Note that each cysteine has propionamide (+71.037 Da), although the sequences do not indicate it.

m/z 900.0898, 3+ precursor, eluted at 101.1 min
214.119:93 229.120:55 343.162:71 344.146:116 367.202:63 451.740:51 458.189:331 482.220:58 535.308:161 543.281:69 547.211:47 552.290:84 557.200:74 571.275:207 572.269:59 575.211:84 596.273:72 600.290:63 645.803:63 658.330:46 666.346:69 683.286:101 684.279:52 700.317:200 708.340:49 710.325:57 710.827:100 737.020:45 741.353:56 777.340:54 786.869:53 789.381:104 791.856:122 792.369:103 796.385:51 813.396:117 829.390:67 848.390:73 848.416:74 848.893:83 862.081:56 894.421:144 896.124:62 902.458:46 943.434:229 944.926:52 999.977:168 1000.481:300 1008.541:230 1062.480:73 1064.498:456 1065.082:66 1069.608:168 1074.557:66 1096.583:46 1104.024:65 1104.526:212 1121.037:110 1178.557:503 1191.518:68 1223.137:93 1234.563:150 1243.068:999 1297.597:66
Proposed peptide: NVEDIELW[Trp->Kynurenin]LYEVEGHLASDDYGK [strong, 90%]
Chemical formula: C120H176N28O43
Mass error: +1.1 ppm
Backbone bonds with an ion: 16 of 22
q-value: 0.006
Protein's organism: Homo sapiens
Measured neutral mass: 2697.248 Da
Fragment annotation:
m/z 214.12: b2
m/z 229.12: int. VE
m/z 343.16: b3
m/z 344.15: int. VED
m/z 367.20: y3
m/z 458.19: b4
m/z 482.22: y4
m/z 543.28: a5
m/z 571.28: b5
m/z 596.27: y11^2+
m/z 645.80: y12^2+
m/z 683.29: b6-NH3
m/z 684.28: y6
m/z 700.32: b6
m/z 710.33: y13^2+
m/z 791.86: y14^2+
m/z 796.39: b7-NH3
m/z 813.40: b7
m/z 848.39: y15^2+
m/z 848.89: y15^2+ 13C
m/z 862.08: y22^3+
m/z 894.42: precursor-NH3^3+
m/z 943.43: y16^2+
m/z 999.98: y17^2+
m/z 1000.48: y17^2+ 13C
m/z 1062.48: y10
m/z 1064.50: y18^2+
m/z 1121.04: y19^2+
m/z 1178.56: y20^2+
m/z 1191.52: y11
m/z 1234.56: y21-NH3^2+
m/z 1243.07: y21^2+

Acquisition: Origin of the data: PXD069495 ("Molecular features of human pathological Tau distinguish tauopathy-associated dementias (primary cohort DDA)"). Sample source (organism): Homo sapiens. Sample details: material: cerebral cortex; clinical group: chronic traumatic encephalopathy; extract: sarkosyl-insoluble fraction. Enzyme: trypsin. Acquisition was done on timsTOF Pro.